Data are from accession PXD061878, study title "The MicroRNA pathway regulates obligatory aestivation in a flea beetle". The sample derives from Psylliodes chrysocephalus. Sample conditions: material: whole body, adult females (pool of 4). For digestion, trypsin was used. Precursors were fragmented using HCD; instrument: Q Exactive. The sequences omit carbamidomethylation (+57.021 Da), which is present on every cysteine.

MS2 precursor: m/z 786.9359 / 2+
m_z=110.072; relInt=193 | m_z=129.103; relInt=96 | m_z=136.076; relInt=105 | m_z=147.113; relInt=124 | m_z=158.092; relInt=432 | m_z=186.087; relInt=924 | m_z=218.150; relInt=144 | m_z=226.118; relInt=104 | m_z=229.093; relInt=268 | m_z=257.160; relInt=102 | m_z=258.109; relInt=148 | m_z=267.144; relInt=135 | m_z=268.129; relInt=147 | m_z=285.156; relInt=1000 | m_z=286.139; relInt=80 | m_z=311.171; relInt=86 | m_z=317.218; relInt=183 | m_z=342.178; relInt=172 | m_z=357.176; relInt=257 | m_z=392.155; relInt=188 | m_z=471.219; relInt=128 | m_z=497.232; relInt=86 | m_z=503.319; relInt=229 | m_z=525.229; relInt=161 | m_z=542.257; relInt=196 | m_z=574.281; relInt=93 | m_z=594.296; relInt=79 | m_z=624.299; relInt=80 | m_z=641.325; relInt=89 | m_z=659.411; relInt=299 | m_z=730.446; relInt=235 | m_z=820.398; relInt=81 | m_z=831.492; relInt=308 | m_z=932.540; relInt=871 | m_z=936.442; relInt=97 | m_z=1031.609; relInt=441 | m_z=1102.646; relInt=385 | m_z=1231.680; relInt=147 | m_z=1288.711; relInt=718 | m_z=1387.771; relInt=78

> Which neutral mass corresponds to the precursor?
Neutral mass: 1571.857 Da; formula: (m/z − 1.00728) × 2.

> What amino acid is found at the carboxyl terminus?
Lysine [K].

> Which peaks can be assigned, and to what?
147.113 [y1 +K]; 218.150 [y2 +A]; 317.218 [y3 +V]; 503.319 [y5 +SV]; 659.411 [y7 +GV]; 730.446 [y8 +A]; 831.492 [y9 +T]; 932.540 [y10 +T]; 1031.609 [y11 +V]; 1102.646 [y12 +A]; 1231.680 [y13 +E]; 1288.711 [y14 +G]; 1387.771 [y15 +V]; 186.087 [b2 +NA]; 285.156 [b3 +V]; 342.178 [b4 +G]; 471.219 [b5 +E]; 542.257 [b6 +A]; 641.325 [b7 +V]; 129.103 [y1-H2O]; 267.144 [b3-H2O]; 268.129 [b3-NH3]; 525.229 [b6-NH3]; 624.299 [b7-NH3]; 158.092 [a2]; 257.160 [a3]; 258.109 [int GEA]; 286.139 [int VGE]; 357.176 [int AVGE]

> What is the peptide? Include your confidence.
{"NAVGEAVTTAGVSVVAK": "almost certain, 99%"}

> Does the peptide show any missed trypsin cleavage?
No site was missed.

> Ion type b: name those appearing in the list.
b2, b3, b4, b5, b6 and b7.